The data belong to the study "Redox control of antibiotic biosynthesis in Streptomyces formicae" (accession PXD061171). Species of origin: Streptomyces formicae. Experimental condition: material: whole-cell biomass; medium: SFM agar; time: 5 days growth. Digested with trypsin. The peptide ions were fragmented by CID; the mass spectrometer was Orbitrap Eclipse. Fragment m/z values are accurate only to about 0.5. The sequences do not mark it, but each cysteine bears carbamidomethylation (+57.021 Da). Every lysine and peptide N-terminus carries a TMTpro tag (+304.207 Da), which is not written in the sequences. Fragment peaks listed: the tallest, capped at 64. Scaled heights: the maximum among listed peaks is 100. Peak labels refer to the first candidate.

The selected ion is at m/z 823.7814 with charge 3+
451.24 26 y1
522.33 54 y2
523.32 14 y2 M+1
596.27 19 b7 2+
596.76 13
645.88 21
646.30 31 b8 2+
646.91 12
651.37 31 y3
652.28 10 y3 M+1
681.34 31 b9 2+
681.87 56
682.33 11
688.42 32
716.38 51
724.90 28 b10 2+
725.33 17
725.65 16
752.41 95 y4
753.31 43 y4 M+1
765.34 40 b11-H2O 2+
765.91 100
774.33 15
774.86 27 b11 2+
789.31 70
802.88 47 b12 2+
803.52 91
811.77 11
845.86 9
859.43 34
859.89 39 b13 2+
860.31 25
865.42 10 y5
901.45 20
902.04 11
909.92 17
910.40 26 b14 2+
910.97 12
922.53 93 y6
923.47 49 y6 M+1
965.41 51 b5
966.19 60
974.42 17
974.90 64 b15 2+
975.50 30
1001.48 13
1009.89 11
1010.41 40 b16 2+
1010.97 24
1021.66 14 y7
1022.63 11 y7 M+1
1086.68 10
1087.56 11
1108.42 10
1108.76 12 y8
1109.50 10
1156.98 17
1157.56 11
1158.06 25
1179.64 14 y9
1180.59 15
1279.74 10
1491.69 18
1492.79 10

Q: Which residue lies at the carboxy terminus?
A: It is lysine (K).

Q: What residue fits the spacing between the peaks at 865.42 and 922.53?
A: Subtraction gives 57.11, which matches the residue mass of glycine (G) (57.02).

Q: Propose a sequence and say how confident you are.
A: VTYCHPEVASVGITEAK - very high, 99%

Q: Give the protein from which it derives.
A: Dihydrolipoyl dehydrogenase (KY5_2165, A0A291Q6R6), residues 344 to 360.

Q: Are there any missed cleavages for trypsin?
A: Zero.